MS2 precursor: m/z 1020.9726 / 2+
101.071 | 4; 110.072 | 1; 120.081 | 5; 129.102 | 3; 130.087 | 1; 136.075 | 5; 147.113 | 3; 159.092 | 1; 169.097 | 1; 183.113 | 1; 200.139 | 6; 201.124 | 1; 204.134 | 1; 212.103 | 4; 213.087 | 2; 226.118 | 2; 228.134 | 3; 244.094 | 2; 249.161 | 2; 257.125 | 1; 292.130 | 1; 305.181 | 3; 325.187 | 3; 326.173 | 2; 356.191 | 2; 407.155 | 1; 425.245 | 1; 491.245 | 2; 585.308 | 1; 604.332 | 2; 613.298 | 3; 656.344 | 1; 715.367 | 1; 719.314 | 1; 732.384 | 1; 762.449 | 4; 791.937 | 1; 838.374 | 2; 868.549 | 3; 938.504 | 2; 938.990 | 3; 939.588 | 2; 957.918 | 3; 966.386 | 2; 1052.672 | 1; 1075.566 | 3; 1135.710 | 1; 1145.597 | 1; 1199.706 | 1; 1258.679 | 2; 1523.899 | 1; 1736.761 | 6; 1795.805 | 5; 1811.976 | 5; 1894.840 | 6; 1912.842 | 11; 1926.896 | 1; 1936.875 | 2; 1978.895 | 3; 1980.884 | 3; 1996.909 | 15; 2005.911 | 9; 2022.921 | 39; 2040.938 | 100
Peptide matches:
1. NLQQEISDLTEQLGETGK + a calcium ion in place of two protons (+37.947 Da) (site open)	uncertain, 45%
2. NLQQEISDLTEQIGETGK with a calcium ion in place of two protons (+37.947 Da); the site is not settled	uncertain, 45%
Mass alone cannot separate the I and L versions.
Fragment ions (best match): 147.11 -> y1; 204.13 -> y2; 305.18 -> y3; 491.25 -> y5; 604.33 -> y6; 732.38 -> y7; 1075.57 -> y10; 1926.90 -> y17; 228.13 -> b2; 356.19 -> b3; 613.30 -> b5; 966.39 -> b8; 1736.76 -> b15; 1894.84 -> b17; 129.10 -> y1-H2O; 130.09 -> y1-NH3; 715.37 -> y7-NH3; 1795.81 -> y16-H2O; 200.14 -> a2; 2040.94 -> prec; 101.07 -> immonium Q

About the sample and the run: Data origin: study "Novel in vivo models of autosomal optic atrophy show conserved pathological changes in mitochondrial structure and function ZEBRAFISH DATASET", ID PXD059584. organism=Danio rerio. Sample conditions: material: larval heads. The sample was digested using trypsin. The peptides were measured on Q Exactive. The peak lists were processed by MaxQuant, which moves fragments of known charge to their 1+ m/z.